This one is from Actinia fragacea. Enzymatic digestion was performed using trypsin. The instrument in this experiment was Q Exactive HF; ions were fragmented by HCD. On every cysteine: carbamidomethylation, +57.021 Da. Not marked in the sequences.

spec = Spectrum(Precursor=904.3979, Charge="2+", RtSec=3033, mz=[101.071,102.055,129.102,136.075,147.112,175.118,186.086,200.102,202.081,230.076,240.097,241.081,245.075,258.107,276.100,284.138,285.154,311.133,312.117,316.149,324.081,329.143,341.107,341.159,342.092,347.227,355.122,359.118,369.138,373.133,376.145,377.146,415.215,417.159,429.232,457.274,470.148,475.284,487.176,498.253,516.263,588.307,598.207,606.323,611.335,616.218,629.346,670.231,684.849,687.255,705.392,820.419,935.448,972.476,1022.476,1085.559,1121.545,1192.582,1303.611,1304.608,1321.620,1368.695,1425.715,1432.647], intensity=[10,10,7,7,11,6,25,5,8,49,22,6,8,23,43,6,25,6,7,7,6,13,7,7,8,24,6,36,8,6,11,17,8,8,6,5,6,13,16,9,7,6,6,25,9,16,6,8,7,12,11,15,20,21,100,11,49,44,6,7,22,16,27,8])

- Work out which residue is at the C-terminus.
  It is lysine (K).

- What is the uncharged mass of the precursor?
  1806.781 Da, where the mass equals 2 times (m/z − 1.00728).

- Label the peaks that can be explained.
  y1 147.112
y3 347.227
y4 475.284
y5 606.323
y6 705.392
y7 820.419
y8 935.448
y9 1022.476
y10 1121.545
y11 1192.582
y12 1321.620
b2 230.076
b3 359.118
b4 487.176
b5 616.218
b6 687.255
y1-H2O 129.102
y4-H2O 457.274
y12-H2O 1303.611
y12-NH3 1304.608
y13-NH3 1432.647
b3-H2O 341.107
b3-NH3 342.092
b4-NH3 470.148
b5-H2O 598.207
b6-NH3 670.231
a2 202.081
int. EQ-H2O 240.097
int. DE 245.075
int. EQ 258.107
int. QEA-H2O 311.133
int. QEA 329.143
int. DEQ-H2O 355.122
int. DEQ 373.133
int. VSDD 417.159
immonium Q 101.071
immonium E 102.055

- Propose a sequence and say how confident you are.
  NDEQEAVSDDVMQSLK
Assignment confidence: 0.99
Likely also present: ANVVGPWIQQQGENLR (2+, m/z 904.97): y1 175.118, b2 186.086, b3 285.154, y5 588.307, y8 972.476, y9 1085.559, y11 1368.695, y12 1425.715